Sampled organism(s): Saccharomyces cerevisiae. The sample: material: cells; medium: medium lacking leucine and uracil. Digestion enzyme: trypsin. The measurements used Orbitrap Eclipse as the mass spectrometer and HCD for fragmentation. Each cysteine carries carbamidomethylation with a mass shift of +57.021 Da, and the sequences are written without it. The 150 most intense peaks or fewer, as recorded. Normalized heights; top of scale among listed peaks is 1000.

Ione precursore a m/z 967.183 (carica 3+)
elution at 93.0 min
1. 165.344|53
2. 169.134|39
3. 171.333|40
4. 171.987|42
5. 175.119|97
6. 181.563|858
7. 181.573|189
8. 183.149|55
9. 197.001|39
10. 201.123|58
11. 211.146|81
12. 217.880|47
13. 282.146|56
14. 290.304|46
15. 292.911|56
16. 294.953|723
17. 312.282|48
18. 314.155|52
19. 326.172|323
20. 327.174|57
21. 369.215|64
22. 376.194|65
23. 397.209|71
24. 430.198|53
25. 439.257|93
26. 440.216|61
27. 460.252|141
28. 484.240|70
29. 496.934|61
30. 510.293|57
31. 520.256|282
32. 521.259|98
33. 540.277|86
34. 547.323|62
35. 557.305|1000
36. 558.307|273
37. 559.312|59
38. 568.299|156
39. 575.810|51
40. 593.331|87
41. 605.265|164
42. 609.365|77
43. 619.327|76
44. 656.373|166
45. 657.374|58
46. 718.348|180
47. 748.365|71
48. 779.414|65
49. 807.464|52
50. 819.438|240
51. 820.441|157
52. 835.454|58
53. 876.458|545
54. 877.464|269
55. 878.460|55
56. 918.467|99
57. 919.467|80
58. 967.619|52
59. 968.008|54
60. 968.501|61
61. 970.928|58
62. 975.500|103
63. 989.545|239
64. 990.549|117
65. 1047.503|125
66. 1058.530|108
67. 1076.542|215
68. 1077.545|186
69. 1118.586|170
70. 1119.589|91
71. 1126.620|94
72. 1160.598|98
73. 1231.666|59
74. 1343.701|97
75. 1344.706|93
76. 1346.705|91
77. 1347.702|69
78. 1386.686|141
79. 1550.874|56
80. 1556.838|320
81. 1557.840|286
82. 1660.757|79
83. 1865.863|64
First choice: YWK[Acetyl]VEGK[Acetyl]TPGLPIDLEIGYVPPSTR
Probability correct: 0.85
Cleavages seen: 16 of 24 | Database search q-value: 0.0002 | From protein: DNA-directed RNA polymerase I subunit RPA135 (RPA135, P22138) | Residues: 610-634 | Neutral mass: 2898.527 Da
Annotation: y5 557.305, y8 876.458, internal PID 326.172, y14 1556.838, y14 M+1 1557.840, b3 520.256, y5 M+1 558.307, y8 M+1 877.464, y7 819.438, y9 989.545, b8 1076.542, b8 M+1 1077.545, y10 1118.586, y6 656.373, y7 M+1 820.441, internal PIDLE 568.299, y4 460.252, y9 M+1 990.549, b8-H2O 1058.530, b7 975.500, b3 M+1 521.259, y1 175.119, b11 1343.701, b11 M+1 1344.706, internal LPID 439.257, y12 1346.705, y10 M+1 1119.589, internal PGLPID 593.331, y5-NH3 540.277, internal LP 211.146, b4 619.327, b5 748.365, y12 M+1 1347.702, internal K[Acetyl]TP 369.215, y11 1231.666, y5 M+2 559.312, y6 M+1 657.374, internal PID M+1 327.174, internal PPS 282.146, y8 M+2 878.460, internal LP-CO 183.149